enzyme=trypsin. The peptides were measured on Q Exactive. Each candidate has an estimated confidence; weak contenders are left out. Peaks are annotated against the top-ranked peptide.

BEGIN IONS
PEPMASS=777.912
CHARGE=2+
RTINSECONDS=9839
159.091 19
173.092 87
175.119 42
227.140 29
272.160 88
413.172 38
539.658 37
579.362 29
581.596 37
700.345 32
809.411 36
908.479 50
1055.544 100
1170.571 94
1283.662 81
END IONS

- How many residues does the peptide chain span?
  13 residues.

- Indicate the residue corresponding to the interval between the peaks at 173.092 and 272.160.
  Gap: 99.068 | Match: valine (V) | Residue mass: 99.068

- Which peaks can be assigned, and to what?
  175.119 = y1, 579.362 = y4, 809.411 = y6, 908.479 = y7, 1055.544 = y8, 1170.571 = y9, 1283.662 = y10, 173.092 = b2, 272.160 = b3

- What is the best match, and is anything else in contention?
  TAVLDFVDDYLKR (very high)

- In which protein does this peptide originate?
  Syntaxin-18 (Stx18, Q8VDS8), residues 132 to 144.

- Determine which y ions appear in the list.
  y1, y4, y6, y7, y8, y9 and y10.

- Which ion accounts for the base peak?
  m/z 1055.544 is identified as y8, representing the last 8 residues (FVDDYLKR), charge 1+.